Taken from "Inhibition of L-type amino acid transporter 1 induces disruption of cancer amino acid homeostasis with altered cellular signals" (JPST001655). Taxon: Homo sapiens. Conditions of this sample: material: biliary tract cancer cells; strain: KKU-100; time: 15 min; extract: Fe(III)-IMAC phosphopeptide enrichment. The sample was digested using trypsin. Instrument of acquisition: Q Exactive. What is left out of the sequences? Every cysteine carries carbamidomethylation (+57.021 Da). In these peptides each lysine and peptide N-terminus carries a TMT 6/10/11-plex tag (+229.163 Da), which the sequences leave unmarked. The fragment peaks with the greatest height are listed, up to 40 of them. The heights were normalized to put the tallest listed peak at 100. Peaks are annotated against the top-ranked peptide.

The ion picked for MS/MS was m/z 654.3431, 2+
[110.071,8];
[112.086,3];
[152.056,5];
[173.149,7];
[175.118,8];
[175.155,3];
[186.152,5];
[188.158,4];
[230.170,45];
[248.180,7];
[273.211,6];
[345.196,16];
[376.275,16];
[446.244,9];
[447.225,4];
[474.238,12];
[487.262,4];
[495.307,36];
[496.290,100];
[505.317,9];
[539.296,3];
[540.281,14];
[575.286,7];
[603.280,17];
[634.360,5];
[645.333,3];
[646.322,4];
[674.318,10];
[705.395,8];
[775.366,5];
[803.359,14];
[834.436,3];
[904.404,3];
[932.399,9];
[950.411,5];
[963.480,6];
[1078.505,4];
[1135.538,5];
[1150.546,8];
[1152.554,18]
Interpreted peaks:
376.275  y(1)
705.395  y(4)
834.436  y(5)
963.480  y(6)
345.196  b(1)
474.238  b(2)
603.280  b(3)
932.399  b(6)
446.244  a(2)
575.286  a(3)
904.404  a(6)
645.333  precursor-H2O 2+
230.170  whole tag
Peptide call: DEEEEAK, 0.55; DEEEAEK, 0.40
Measured neutral mass: 1306.672 Da